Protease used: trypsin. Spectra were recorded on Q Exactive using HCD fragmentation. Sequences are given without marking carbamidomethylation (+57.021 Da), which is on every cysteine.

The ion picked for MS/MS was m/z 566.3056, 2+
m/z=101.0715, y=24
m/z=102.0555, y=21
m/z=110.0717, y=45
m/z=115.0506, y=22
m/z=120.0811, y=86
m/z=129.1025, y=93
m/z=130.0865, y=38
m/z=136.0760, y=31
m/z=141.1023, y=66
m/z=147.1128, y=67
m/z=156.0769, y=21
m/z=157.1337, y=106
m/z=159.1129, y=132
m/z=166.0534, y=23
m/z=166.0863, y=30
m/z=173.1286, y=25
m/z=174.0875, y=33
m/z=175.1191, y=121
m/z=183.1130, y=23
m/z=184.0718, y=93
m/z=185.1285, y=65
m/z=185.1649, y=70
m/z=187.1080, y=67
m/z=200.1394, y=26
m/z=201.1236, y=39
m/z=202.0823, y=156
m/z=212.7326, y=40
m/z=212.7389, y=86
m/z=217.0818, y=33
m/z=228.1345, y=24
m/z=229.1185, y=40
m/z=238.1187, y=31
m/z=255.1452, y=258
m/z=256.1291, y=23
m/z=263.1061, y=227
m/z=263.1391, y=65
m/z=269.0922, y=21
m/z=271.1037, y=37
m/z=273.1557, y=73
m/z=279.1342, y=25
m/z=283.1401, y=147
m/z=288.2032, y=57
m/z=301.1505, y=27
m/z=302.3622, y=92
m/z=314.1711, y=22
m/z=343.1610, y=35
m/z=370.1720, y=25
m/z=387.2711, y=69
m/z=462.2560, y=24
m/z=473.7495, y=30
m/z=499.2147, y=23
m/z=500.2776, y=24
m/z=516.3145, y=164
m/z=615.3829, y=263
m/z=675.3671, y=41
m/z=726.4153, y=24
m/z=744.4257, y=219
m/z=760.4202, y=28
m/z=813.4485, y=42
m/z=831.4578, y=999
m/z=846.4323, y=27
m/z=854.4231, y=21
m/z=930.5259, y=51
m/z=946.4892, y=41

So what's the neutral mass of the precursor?
M = (m/z − 1.00728) × 2 = 1130.597 Da.

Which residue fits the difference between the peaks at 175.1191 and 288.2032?
Peak-to-peak difference 113.0841; matches leucine or isoleucine (L/I), residue mass 113.0841.

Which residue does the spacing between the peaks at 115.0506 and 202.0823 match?
The step is 87.0317; serine (S) has residue mass 87.0320 and matches it.

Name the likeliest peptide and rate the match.
GGSVSEVEVIR
Posterior probability: 99%
Other candidates: n/a

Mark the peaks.
102.0555 imm. E | 115.0506 b2 | 159.1129 int. SV-CO | 174.0875 a3 | 175.1191 y1 | 184.0718 b3-H2O | 187.1080 int. SV | 201.1236 int. EV-CO | 202.0823 b3 | 217.0818 int. SE | 229.1185 int. EV | 273.1557 a4 | 283.1401 b4-H2O | 288.2032 y2 | 301.1505 b4 | 370.1720 b5-H2O | 387.2711 y3 | 499.2147 b6-H2O | 500.2776 y9-H2O²⁺ | 516.3145 y4 | 615.3829 y5 | 726.4153 y6-H2O | 744.4257 y6 | 813.4485 y7-H2O | 831.4578 y7 | 930.5259 y8

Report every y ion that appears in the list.
y1, y2, y3, y4, y5, y6, y7 and y8.